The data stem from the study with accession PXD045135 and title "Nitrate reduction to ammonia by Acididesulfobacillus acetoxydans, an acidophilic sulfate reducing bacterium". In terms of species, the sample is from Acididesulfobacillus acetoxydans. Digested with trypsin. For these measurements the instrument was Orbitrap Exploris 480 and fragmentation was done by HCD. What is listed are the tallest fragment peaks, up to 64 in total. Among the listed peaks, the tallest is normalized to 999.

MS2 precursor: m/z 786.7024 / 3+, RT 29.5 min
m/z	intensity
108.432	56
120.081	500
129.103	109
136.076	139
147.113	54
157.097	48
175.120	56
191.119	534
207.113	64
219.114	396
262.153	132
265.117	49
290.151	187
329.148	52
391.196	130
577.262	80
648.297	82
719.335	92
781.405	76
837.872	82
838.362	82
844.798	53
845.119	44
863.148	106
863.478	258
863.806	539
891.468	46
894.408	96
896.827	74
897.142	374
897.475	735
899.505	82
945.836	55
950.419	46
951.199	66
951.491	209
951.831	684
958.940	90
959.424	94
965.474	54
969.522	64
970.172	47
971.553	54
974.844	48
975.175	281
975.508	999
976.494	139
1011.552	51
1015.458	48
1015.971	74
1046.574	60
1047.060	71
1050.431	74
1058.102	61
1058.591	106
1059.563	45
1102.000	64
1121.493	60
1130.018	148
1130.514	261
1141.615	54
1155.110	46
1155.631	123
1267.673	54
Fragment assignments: 120.08 (imm(F)); 1130.51 (y22(2+) M+1); 1130.02 (y22(2+)); 129.10 (a2); 894.41 (y17(2+)); 958.94 (y18(2+)); 837.87 (y16(2+)); 1121.49 (y22-NH3(2+)); 147.11 (y1); 329.15 (b4); 1015.46 (y19(2+)); 157.10 (b2); 950.42 (y18-NH3(2+))
Possible sequences:
* VGGDLELTGGQAMFGQEAQNGIK, carrying a potassium ion in place of a proton (+37.956 Da) at an undetermined site, long shot